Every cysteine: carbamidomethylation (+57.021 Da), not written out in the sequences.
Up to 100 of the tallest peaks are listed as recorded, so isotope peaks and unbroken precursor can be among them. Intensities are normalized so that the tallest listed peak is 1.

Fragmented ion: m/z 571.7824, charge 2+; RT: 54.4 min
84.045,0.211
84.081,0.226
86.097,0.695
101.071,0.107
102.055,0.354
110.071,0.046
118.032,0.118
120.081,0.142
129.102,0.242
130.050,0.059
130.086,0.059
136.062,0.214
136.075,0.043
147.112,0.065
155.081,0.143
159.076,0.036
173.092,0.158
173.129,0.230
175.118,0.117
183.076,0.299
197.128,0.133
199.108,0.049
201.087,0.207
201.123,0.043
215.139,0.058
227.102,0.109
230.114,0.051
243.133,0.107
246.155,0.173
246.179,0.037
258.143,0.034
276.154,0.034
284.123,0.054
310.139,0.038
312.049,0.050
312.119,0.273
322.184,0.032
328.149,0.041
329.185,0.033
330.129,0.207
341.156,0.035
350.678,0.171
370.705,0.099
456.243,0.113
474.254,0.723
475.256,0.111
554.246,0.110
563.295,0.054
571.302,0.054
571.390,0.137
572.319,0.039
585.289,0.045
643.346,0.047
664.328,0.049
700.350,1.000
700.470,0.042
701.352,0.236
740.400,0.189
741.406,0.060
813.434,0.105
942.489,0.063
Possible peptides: {"EAELPEPTEK": "99%"}
Molecular formula: C49H79N11O20 | Monoisotopic mass: 1141.5503 Da | Explained intensity: 69% | Cleavages seen: 6 of 9 | Stretches of unproven order: E1-A2, P5-E6, P7-T8
Ions assigned: 700.350 y6, 474.254 y4, 86.097 imm. L/I, 102.055 a1, 183.076 b2-18, 312.119 b3-18, 129.102 y1-18, 701.352 y6 M+1, 84.081 imm. K-17, 84.045 imm. E-18, 201.087 b2, 330.129 b3, 350.678 y6(2+), 173.092 a2, 456.243 y4-18, 475.256 y4 M+1, 554.246 internal-PEPTE, 227.102 internal-PE, 243.133 internal-EL, 813.434 y7, 147.112 y1, 130.086 y1-17, 215.139 internal-EL-28, 199.108 internal-PT, 585.289 y5-18, 328.149 internal-EPT, 310.139 internal-EPT-18, 276.154 y2, 258.143 y2-18

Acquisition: The study's record names Macaca mulatta and Rattus norvegicus. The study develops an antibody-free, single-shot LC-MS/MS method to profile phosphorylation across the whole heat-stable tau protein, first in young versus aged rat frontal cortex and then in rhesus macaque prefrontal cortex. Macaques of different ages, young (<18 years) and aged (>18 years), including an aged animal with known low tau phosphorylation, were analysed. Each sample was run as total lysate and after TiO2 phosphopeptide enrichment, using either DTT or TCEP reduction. Conditions of this sample: material: dorsolateral prefrontal cortex; time: 28.6 years of age; age group: aged; extract: heat-stable fraction, total lysate (unenriched). The enzyme used for digestion was trypsin. For these measurements the instrument was Q Exactive.